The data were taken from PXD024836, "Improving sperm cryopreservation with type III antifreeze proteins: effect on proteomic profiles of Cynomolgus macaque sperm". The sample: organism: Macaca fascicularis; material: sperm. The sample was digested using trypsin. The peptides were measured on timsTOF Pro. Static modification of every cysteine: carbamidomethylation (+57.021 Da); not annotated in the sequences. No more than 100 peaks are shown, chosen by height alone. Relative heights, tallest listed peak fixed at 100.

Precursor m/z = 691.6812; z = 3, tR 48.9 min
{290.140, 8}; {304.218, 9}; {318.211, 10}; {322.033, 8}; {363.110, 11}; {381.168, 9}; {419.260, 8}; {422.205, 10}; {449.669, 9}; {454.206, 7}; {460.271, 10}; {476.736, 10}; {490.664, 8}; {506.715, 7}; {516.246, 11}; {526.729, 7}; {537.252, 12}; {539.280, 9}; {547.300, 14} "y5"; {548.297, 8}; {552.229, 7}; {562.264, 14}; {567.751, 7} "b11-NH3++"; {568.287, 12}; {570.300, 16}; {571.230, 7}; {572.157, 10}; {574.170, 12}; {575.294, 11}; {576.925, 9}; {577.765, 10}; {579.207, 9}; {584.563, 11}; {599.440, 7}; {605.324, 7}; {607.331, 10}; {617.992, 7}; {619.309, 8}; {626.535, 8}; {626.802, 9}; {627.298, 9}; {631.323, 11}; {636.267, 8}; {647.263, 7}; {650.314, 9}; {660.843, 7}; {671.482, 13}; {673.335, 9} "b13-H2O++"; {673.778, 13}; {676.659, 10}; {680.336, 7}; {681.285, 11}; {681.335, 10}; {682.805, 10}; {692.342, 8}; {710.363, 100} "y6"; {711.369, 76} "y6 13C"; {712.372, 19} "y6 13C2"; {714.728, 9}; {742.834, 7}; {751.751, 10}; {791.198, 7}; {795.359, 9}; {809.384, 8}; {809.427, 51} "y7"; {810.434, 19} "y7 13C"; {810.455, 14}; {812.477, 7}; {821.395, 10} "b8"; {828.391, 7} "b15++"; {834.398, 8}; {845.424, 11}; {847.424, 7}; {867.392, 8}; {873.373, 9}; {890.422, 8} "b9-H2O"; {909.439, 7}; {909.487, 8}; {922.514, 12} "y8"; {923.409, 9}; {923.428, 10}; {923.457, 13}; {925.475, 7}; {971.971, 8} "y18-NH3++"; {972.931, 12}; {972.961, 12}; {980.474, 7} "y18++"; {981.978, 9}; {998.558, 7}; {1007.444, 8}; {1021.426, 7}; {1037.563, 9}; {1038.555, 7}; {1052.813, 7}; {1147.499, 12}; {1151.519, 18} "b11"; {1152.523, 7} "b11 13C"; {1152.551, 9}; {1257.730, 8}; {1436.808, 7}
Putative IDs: {"LDGVLHDASQDLVYETVAK": "highly likely"}
PTMs: none
Chemical formula: C91H145N23O32
Monoisotopic mass: 2072.0426 Da
Precursor error: -10.0 ppm
Share of listed intensity explained: 33%
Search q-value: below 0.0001
Observed mass: 2072.022 Da
Order not shown by the fragments: D2-A8, S9-D11, T16-K19